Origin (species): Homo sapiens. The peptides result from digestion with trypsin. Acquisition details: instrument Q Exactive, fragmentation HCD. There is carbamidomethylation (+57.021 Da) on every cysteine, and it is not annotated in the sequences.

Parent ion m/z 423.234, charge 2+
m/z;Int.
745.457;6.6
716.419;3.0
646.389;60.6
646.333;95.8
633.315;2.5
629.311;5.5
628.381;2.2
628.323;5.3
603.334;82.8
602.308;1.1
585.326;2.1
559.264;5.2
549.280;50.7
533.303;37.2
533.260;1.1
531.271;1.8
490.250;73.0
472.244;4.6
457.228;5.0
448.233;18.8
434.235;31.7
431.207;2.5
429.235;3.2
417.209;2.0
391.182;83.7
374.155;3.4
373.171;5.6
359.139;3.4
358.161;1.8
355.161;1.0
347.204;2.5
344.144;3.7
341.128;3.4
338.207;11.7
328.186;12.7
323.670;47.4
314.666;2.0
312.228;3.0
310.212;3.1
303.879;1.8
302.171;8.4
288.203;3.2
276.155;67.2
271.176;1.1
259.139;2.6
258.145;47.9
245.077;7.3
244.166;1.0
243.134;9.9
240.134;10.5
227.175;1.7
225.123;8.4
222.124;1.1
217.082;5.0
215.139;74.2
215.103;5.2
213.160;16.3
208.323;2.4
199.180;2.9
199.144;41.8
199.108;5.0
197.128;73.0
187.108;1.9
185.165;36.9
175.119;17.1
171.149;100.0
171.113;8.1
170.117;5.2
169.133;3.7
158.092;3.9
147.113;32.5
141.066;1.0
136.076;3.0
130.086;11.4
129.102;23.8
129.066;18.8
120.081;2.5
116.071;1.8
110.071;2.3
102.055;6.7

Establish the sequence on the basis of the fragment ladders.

Given a precursor m/z of 423.234 and a charge of 2+, the neutral mass equals 844.453 Da.

y-ion series, C-terminus onward, starting at 19.018 (water plus a proton):
y1 147.113: +128.095 = K
y2 276.155: +129.042 = E
y3 391.182: +115.027 = D
y4 490.250: +99.068 = V
y5 603.334: +113.084 = L/I
y6 716.419: +113.085 = L/I
Delta (MH+ - last y): 129.04 = E

EILVDEK matches; calculated mass 844.454 Da. Caveat: nothing in these steps tells L from I.

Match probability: 99%
Peaks accounted for:
| m/z | ion |
|---|---|
| 102.055 | a1 |
| 129.102 | y1-H2O |
| 130.086 | y1-NH3 |
| 147.113 | y1 |
| 215.139 | a2 |
| 225.123 | b2-H2O |
| 243.134 | b2 |
| 258.145 | y2-H2O |
| 276.155 | y2 |
| 302.171 | y5^2 |
| 328.186 | internal LVD |
| 338.207 | b3-H2O |
| 344.144 | internal VDE |
| 373.171 | y3-H2O |
| 374.155 | y3-NH3 |
| 391.182 | y3 |
| 457.228 | internal LVDE |
| 472.244 | y4-H2O |
| 490.250 | y4 |
| 585.326 | y5-H2O |
| 603.334 | y5 |
| 716.419 | y6 |